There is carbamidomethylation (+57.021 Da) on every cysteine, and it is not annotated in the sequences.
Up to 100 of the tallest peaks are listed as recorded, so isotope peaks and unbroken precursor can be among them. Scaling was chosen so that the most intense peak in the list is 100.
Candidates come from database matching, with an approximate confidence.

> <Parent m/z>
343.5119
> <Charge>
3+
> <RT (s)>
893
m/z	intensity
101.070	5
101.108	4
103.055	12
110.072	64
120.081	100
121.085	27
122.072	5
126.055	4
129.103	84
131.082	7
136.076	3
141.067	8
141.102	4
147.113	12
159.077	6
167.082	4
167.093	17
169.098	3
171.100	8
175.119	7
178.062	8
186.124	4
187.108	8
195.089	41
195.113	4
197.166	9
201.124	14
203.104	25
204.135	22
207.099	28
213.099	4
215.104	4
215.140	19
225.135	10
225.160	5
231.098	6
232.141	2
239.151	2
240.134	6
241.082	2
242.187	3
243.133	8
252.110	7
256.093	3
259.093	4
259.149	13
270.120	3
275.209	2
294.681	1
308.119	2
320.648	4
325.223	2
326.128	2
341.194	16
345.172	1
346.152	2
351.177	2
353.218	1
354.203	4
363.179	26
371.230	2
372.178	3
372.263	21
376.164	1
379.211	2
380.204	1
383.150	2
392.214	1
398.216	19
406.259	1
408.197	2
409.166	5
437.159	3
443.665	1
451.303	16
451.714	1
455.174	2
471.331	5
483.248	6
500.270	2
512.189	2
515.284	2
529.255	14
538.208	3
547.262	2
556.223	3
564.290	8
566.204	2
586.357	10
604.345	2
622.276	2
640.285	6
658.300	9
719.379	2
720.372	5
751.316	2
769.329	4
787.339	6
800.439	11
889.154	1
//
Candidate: KLEEMGHGK (99%)
PTMs: none; Formula: C43H73N13O14S; Calculated monoisotopic mass: 1027.5121 Da; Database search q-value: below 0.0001; Neutral mass: 1027.514 Da
Peak annotations:
129.103: y_1-H2O
110.072: imm H
204.135: y_2
398.216: y_4
341.194: y_3
529.255: y_5
147.113: y_1
658.300: y_6
171.100: y_3++
187.108: y_2-NH3
252.110: int(GHG)
483.248: b_4-NH3
640.285: y_6-H2O
787.339: y_7
225.160: b_2-NH3
186.124: y_2-H2O
354.203: b_3-NH3
320.648: y_6-H2O++
769.329: y_7-H2O
101.108: a_1
242.187: b_2
372.178: int(LEE)
326.128: int(MGH)
371.230: b_3
500.270: b_4
383.150: int(MGHG)
455.174: int(EMGH)
353.218: b_3-H2O
380.204: y_4-H2O

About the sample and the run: Recorded for this sample: material: cell pellet. The digesting enzyme was trypsin. The peptides were measured on Q Exactive.